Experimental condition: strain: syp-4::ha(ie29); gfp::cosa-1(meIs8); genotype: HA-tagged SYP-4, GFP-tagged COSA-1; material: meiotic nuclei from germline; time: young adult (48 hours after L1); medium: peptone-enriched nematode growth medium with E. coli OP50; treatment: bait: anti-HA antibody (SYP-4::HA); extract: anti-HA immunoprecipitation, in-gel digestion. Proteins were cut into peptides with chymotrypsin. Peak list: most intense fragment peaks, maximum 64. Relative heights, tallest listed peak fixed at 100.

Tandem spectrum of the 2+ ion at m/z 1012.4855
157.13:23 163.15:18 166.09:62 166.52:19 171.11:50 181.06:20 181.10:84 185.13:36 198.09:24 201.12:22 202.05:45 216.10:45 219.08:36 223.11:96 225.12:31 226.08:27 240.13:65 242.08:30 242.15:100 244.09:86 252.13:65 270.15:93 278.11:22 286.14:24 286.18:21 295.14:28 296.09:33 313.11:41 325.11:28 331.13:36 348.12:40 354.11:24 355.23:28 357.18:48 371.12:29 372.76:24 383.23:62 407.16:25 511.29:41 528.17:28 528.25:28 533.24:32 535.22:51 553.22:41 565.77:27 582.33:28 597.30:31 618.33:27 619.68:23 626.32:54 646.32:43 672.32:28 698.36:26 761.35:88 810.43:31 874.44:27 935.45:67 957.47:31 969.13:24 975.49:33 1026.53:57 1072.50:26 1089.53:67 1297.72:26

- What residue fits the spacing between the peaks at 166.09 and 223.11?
  The gap equals 57.02 and corresponds to glycine (G), which has a residue mass of 57.02.

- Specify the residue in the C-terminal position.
  Phenylalanine, written F.

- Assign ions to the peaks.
  166.09 = y1, 223.11 = y2, 553.22 = y5, 935.45 = y9, 219.08 = b2, 348.12 = b3, 533.24 = b5, 646.32 = b6, 761.35 = b7, 874.44 = b8, 975.49 = b9, 1089.53 = b10, 407.16 = y4-H2O, 535.22 = y5-H2O, 582.33 = b6-CH4SO, 810.43 = b8-CH4SO, 957.47 = b9-H2O, 1072.50 = b10-NH3, 618.33 = a6, 252.13 = internal PTA-H2O, 270.15 = internal PTA, 286.14 = internal GID, 286.18 = internal TAL, 313.11 = internal QDS-H2O, 331.13 = internal QDS, 357.18 = internal LQD, 383.23 = internal PTAL, 511.29 = internal PTALQ, 626.32 = internal PTALQD

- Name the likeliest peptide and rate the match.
  AM[Oxidation]EKGIDITNPTALQDSGF (prob. 99%)

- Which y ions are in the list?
  y1, y2, y5 and y9.

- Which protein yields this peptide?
  Mortality factor related protein 1 (mrg-1, A7DTF0), residues 237 to 255.

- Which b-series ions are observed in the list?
  b2, b3, b5, b6, b7, b8, b9 and b10.

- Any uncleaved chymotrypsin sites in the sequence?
  n = 1; after L14.